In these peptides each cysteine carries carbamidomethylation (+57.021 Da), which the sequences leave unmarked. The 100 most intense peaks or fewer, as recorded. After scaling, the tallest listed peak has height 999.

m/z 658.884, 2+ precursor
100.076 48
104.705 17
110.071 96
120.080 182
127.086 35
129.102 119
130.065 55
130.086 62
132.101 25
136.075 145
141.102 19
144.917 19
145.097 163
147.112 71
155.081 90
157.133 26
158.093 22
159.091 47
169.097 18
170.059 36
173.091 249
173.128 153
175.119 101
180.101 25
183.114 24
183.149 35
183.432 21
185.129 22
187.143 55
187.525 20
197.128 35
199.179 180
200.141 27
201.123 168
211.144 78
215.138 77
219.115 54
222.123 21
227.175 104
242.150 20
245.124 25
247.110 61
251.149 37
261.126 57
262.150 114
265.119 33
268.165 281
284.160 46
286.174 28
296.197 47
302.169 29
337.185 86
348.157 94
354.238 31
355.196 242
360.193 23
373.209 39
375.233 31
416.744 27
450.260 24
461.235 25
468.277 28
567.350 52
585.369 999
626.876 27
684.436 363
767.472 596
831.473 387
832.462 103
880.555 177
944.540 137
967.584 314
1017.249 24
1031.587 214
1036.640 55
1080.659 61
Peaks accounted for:
mz,ion
175.12,y1 +R
262.15,y2 +S
375.23,y3 +L
585.37,y5 +PL
684.44,y6 +V
831.47,y7 +M(+15.99)
1031.59,y9 +SI
173.09,b2 +AT
286.17,b3 +L
373.21,b4 +S
158.09,y1-NH3
245.12,y2-NH3
767.47,y7-CH4SO
880.56,y8-CH4SO
967.58,y9-CH4SO
155.08,b2-H2O
268.17,b3-H2O
355.20,b4-H2O
468.28,b5-H2O
145.10,a2
173.13,int LS-CO
183.11,int LS-H2O
183.15,int PL-CO
187.14,int TL-CO
197.13,int VP
199.18,int LL-CO
201.12,int LS
211.14,int PL
215.14,int TL
219.12,int M(+15.99)V-CO
227.18,int LL
247.11,int M(+15.99)V
261.13,int IM(+15.99)
284.16,int TLS-H2O
302.17,int TLS
348.16,int SIM(+15.99)
360.19,int IM(+15.99)V
Assignment: ATLSIM(+15.99)VPLLSR
Certainty: 0.99
Molecular formula: C58H105N15O17S; Theoretical neutral mass: 1315.7534 Da; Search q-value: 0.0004; Order taken from the database: A1-T2, P8-L9

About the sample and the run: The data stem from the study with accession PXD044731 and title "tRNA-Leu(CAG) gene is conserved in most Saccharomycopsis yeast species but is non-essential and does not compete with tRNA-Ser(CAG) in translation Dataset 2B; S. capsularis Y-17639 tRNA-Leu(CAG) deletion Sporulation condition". Sample species: Saccharomycopsis capsularis. Cells scraped from YM agar after 24 days; Preomics iST lysis, LysC/trypsin digestion, optional iST fractionation; C18 nanoLC (60 or 180 min gradient) on Q Exactive, data-dependent top-12 HCD. Protein digestion was performed with trypsin. MS instrument: Q Exactive. Fragment peaks have been charge-reduced to 1+ wherever their charge could be determined.